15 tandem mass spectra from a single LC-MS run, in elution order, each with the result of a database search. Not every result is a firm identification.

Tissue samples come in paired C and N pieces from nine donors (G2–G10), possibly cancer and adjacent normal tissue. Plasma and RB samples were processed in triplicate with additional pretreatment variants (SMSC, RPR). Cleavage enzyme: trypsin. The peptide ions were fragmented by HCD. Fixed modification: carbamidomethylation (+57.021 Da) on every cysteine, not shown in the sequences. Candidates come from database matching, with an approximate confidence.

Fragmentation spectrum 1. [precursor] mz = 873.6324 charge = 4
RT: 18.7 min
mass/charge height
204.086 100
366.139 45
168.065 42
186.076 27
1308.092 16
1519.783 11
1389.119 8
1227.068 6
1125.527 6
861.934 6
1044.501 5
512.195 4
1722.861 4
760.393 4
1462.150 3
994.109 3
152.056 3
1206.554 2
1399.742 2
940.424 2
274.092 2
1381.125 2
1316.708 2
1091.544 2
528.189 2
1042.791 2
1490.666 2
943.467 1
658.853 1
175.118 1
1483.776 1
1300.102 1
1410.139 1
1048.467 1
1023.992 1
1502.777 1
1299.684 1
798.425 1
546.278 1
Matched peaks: 175.12: y1 | 798.43: y7 | 943.47: y8-H2O | 168.07: HexNAc-2H2O oxonium | 186.08: HexNAc-H2O oxonium | 204.09: HexNAc oxonium | 366.14: HexHexNAc oxonium | 512.20: HexHexNAcFuc oxonium | 528.19: Hex2HexNAc oxonium | 658.85: Y0++ | 760.39: Y1++ | 861.93: Y2++ | 1023.99: Y4++ | 1316.71: Y0 | 1519.78: Y1 | 1722.86: Y2
Ranked matches: {"KLN(+2174.80)YTLSQGHR": "probable, 90%"}
Precursor neutral mass: 3490.500 Da

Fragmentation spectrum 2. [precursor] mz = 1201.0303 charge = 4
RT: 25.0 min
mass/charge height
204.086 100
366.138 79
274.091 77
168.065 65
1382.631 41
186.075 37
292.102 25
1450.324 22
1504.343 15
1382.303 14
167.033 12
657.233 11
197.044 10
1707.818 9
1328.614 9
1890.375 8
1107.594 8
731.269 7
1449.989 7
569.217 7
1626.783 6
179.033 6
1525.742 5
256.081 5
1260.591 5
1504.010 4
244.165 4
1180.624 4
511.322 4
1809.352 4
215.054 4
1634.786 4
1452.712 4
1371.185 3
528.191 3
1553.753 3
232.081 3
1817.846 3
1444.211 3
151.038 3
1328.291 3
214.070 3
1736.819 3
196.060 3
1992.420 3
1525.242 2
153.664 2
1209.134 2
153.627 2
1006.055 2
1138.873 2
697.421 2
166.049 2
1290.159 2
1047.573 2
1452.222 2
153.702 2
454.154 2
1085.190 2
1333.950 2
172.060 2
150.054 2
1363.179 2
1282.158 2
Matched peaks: nothing assigned
Ranked matches: no reliable match
Precursor neutral mass: 4800.092 Da

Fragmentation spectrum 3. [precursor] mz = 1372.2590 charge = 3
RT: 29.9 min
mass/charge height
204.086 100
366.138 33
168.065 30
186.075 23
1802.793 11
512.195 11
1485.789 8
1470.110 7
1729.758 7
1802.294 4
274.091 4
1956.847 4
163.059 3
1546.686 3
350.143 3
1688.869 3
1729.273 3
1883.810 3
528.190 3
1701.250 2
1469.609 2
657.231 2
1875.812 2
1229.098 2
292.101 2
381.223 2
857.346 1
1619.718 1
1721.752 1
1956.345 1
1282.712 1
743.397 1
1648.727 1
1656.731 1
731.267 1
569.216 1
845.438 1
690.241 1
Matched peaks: nothing assigned
Ranked matches: no peptide assigned
Precursor neutral mass: 4113.755 Da

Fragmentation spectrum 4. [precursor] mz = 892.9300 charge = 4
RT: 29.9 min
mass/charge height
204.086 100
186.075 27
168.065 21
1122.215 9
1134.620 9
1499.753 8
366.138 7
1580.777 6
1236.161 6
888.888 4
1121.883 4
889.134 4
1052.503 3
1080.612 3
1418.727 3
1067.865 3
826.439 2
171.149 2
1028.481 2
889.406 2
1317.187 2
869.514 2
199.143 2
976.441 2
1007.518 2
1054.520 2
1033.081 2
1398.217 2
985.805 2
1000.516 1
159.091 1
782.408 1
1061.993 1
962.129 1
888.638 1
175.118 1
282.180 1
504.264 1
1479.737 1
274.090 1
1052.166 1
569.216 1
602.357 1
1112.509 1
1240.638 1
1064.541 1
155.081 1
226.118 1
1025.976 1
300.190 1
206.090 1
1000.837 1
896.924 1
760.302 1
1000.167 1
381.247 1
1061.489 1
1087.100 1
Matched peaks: nothing assigned
Ranked matches: no confident match
Precursor neutral mass: 3567.691 Da

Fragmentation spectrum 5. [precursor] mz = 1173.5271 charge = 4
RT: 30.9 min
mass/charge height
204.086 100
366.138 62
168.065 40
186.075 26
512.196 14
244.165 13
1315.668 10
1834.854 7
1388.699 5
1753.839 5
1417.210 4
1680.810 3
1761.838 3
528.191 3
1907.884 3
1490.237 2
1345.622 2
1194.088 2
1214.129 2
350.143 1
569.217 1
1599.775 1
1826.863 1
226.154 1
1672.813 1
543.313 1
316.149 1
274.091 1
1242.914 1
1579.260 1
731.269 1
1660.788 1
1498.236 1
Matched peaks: nothing assigned
Ranked matches: no peptide assigned
Precursor neutral mass: 4690.079 Da

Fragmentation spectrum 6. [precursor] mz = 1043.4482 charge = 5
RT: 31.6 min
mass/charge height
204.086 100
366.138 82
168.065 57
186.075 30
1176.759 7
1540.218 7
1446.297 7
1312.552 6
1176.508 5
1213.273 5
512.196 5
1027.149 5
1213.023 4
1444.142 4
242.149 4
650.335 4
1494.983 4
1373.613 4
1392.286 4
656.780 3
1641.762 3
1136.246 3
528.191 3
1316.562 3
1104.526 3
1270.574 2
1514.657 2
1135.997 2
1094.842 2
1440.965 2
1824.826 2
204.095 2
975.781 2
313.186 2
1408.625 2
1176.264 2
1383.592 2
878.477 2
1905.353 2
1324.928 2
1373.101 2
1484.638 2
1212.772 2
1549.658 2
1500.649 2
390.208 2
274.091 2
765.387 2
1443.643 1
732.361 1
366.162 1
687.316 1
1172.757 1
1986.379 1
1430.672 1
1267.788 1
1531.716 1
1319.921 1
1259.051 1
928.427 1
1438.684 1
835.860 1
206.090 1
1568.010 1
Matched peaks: 650.34: y6 | 928.43: y8 | 1312.55: y12 | 656.78: y12++ | 1383.59: y13 | 1484.64: y14 | 835.86: y15++ | 765.39: b8 | 878.48: b9 | 1104.53: y20-NH3++ | 168.07: HexNAc-2H2O oxonium | 186.08: HexNAc-H2O oxonium | 204.09: HexNAc oxonium | 366.14: HexHexNAc oxonium | 512.20: HexHexNAcFuc oxonium | 528.19: Hex2HexNAc oxonium | 1027.15: Y1+++ | 1094.84: Y2+++ | 1438.68: Y0++ | 1540.22: Y1++ | 1641.76: Y2++
Ranked matches: {"AEIHGGSLIN(+2336.85)LTWTAPGDDYDHGTAHK": "probable, 90%"}
Precursor neutral mass: 5212.205 Da

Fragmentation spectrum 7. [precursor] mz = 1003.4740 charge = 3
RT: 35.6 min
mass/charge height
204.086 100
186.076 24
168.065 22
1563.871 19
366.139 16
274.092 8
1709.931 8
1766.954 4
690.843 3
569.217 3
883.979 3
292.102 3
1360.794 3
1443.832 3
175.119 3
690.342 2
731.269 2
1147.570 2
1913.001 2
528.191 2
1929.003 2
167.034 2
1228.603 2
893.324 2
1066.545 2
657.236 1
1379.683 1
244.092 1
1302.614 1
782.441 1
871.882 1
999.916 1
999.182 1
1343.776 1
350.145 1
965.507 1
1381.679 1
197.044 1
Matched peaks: nothing assigned
Ranked matches: unassigned
Precursor neutral mass: 3007.400 Da

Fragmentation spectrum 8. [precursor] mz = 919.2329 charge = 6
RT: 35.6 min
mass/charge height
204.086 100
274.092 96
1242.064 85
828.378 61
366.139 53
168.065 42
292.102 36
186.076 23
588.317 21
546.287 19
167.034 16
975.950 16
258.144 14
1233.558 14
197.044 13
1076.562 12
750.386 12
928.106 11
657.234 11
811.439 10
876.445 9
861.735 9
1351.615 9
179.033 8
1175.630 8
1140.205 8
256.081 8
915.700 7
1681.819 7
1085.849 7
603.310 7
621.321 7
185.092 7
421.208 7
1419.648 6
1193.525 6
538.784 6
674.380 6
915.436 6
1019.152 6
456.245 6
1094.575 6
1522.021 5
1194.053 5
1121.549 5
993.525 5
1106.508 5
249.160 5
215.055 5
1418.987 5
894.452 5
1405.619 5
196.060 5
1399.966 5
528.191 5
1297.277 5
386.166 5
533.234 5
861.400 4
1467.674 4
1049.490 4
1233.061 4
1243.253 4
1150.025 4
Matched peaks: nothing assigned
Ranked matches: no confident match
Precursor neutral mass: 5509.354 Da

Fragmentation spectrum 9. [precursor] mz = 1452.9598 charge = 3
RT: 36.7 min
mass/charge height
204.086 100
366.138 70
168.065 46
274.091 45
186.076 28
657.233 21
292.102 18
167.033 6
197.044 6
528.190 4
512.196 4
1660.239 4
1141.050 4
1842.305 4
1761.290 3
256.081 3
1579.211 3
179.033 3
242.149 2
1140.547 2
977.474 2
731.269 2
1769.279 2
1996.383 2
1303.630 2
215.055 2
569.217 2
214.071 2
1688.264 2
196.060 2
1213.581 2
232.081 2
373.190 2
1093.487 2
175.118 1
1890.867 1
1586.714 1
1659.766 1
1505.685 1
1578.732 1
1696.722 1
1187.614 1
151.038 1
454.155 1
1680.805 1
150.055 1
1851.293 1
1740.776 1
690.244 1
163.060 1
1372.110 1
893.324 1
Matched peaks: 175.12: y1 | 242.15: b2 | 373.19: b3 | 977.47: b9 | 1187.61: b11 | 168.07: HexNAc-2H2O oxonium | 186.08: HexNAc-H2O oxonium | 204.09: HexNAc oxonium | 366.14: HexHexNAc oxonium | 512.20: HexHexNAcFuc oxonium | 528.19: Hex2HexNAc oxonium | 1140.55: Y1++ | 1213.58: Y1+Fuc++ | 1141.05: Y1++ 13C
Ranked matches: {"IQMLSFAGEPLPQNSSMAR plus an N-glycan near 2280 Da; its composition is open": "probable, 90%"}
Precursor neutral mass: 4355.858 Da

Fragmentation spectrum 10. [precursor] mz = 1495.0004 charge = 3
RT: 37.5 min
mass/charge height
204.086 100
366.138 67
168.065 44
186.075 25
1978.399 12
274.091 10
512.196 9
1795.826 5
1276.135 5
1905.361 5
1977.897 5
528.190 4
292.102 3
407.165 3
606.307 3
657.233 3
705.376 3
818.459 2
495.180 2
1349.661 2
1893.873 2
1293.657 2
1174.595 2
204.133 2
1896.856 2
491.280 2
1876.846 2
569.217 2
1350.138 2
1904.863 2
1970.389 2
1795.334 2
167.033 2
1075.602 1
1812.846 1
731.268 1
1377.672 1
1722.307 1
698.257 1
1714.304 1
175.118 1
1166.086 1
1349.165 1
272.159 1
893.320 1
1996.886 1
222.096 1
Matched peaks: 204.13: y2 | 491.28: y5 | 606.31: y6 | 705.38: y7 | 818.46: y8 | 1075.60: y11 | 272.16: b3 | 168.07: HexNAc-2H2O oxonium | 186.08: HexNAc-H2O oxonium | 204.09: HexNAc oxonium | 366.14: HexHexNAc oxonium | 512.20: HexHexNAcFuc oxonium | 528.19: Hex2HexNAc oxonium | 1174.60: Y0++ | 1276.14: Y1++ | 1349.17: Y1+Fuc++ | 1377.67: Y2++ | 1349.66: Y1+Fuc++ 13C
Ranked matches: {"GLTLQNSQWMNGTVIVDSTVGK, glycosylated (about 2134 Da of glycan, composition uncertain), taking the precursor as the M+1 isotope peak": "probable, 90%"}
Precursor neutral mass: 4481.979 Da

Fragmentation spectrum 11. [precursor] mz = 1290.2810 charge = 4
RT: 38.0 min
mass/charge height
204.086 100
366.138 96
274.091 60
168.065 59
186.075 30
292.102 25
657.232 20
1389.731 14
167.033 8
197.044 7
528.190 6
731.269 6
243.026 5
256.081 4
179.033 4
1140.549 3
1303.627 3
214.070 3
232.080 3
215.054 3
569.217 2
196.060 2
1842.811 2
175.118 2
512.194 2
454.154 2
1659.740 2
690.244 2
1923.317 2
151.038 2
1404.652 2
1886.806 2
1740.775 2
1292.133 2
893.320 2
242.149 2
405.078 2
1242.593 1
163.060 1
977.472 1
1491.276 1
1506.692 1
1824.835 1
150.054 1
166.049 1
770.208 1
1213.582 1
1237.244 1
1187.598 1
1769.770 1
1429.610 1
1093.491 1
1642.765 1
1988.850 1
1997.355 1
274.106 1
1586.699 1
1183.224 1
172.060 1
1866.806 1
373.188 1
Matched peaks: 175.12: y1 | 242.15: b2 | 373.19: b3 | 977.47: b9 | 1187.60: b11 | 168.07: HexNAc-2H2O oxonium | 186.08: HexNAc-H2O oxonium | 204.09: HexNAc oxonium | 274.09: NeuAc-H2O oxonium | 292.10: NeuAc oxonium | 366.14: HexHexNAc oxonium | 512.19: HexHexNAcFuc oxonium | 528.19: Hex2HexNAc oxonium | 657.23: HexHexNAcNeuAc oxonium | 1140.55: Y1++ | 1213.58: Y1+Fuc++
Ranked matches: {"IQMLSFAGEPLPQN(+3081.09)SSMAR": "probable, 90%"}
Precursor neutral mass: 5157.095 Da

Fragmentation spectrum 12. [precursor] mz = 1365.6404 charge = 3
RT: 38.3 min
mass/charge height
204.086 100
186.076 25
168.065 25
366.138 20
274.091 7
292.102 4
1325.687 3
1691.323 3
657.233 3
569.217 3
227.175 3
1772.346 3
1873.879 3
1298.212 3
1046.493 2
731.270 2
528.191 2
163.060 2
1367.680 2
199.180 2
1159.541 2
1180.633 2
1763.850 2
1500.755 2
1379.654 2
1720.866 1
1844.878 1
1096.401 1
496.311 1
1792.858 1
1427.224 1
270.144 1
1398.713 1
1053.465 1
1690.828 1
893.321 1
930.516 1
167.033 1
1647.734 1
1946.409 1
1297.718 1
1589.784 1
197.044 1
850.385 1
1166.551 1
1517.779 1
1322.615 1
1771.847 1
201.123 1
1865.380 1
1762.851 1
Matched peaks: nothing assigned
Ranked matches: not identified
Precursor neutral mass: 4093.899 Da

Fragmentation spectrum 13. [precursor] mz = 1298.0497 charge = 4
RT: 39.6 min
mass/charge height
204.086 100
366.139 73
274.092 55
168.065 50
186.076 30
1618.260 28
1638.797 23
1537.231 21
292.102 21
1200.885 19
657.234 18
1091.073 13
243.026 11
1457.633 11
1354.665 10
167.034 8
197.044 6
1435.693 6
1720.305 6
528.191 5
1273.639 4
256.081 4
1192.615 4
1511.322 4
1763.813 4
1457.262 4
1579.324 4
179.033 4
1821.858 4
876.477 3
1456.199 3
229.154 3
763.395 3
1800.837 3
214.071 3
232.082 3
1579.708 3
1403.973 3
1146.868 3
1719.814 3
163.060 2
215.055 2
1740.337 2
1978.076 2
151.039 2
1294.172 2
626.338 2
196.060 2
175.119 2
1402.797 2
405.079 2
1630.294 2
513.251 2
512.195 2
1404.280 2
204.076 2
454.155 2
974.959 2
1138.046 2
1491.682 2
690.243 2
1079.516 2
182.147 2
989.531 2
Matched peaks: 175.12: y1 | 513.25: y4 | 626.34: y5 | 763.40: y6 | 876.48: y7 | 1402.80: y12 | 168.07: HexNAc-2H2O oxonium | 186.08: HexNAc-H2O oxonium | 204.09: HexNAc oxonium | 274.09: NeuAc-H2O oxonium | 292.10: NeuAc oxonium | 366.14: HexHexNAc oxonium | 512.20: HexHexNAcFuc oxonium | 528.19: Hex2HexNAc oxonium | 657.23: HexHexNAcNeuAc oxonium | 989.53: Y0++ | 1091.07: Y1++ | 1192.62: Y2++ | 1273.64: Y3++ | 1354.67: Y4++ | 1435.69: Y5++ | 1978.08: Y0
Ranked matches: {"NSFN(+3210.14)ISNLLVLHLSHNR selected as M+1": "probable, 90%"}
Precursor neutral mass: 5188.170 Da (M+1 peak)

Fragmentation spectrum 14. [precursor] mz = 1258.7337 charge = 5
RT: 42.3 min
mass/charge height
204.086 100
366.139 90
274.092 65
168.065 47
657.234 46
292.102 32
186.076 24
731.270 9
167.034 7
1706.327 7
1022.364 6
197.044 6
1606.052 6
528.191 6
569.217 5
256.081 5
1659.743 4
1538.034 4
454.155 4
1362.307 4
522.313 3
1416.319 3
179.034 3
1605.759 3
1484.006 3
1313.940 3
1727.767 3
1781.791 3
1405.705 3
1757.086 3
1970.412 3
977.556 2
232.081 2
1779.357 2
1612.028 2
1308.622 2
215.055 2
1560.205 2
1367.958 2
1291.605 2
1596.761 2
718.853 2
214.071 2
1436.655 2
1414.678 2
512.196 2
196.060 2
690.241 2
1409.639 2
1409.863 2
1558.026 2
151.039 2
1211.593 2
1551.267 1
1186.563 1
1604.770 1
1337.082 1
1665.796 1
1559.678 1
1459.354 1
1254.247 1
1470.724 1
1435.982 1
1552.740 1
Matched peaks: nothing assigned
Ranked matches: unassigned
Precursor neutral mass: 6288.632 Da

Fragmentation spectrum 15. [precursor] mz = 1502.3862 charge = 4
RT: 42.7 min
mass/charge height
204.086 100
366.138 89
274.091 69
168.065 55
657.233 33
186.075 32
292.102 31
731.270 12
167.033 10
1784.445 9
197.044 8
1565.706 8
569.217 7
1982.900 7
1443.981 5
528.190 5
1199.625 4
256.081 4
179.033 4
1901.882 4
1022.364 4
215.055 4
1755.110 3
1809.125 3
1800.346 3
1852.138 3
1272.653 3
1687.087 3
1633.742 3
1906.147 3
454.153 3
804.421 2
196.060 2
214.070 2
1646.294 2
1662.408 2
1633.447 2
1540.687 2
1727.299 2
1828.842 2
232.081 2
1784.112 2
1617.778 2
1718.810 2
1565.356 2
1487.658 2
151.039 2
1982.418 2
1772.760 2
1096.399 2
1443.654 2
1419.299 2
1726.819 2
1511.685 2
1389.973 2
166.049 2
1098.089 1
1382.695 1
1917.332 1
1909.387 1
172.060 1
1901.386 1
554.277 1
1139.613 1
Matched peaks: nothing assigned
Ranked matches: no confident match
Precursor neutral mass: 6005.516 Da